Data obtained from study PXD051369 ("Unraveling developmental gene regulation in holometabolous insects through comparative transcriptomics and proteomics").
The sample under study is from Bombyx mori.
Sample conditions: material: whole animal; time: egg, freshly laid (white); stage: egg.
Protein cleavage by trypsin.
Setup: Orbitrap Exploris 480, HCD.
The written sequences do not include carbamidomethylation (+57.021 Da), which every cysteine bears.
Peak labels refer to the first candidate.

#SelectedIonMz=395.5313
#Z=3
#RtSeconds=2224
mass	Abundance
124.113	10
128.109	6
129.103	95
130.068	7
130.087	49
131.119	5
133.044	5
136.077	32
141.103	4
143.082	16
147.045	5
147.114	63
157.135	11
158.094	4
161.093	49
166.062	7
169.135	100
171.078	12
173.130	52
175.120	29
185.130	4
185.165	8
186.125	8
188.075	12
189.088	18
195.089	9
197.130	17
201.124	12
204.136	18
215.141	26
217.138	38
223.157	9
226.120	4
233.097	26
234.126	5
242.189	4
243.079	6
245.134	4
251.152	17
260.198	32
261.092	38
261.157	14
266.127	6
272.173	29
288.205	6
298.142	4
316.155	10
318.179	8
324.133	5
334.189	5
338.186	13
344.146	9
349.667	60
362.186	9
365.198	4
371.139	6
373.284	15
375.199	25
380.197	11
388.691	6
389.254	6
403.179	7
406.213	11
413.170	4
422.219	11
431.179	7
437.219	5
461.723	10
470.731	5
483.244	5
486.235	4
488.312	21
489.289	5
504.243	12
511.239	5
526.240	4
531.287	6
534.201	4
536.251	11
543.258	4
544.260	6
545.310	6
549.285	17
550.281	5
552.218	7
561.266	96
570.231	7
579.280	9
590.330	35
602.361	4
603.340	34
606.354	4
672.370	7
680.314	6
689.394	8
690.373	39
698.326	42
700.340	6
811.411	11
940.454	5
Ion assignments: 561.266: y7, 129.103: y1-H2O, 147.114: y1, 349.667: y8^2+, 130.087: y1-NH3, 698.326: y8, 217.138: a2, 375.199: y5, 204.136: y2, 261.157: y3, 504.243: y6, 536.251: y11^2+, 811.411: y9, 380.197: internal-ELH, 406.213: y9^2+, 461.723: y10-H2O^2+, 362.186: internal-ELH-H2O, 186.125: y2-H2O, 318.179: y4, 680.314: y8-H2O, 940.454: y10, 437.219: internal-ELHG, 511.239: internal-MELH, 470.731: y10^2+, 324.133: internal-HGE, 245.134: b2, 543.258: y7-H2O, 486.235: y6-H2O
Suggested sequence: LMELHGEGGGGK
Confidence in the match: 99%
Modified residues: none | Formula: C49H81N15O17S | Calculated mass: 1183.5656 Da | Backbone bonds with an ion: 11 of 11 | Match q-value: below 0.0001 | Measured neutral mass: 1183.572 Da | Residues the ladder does not order: none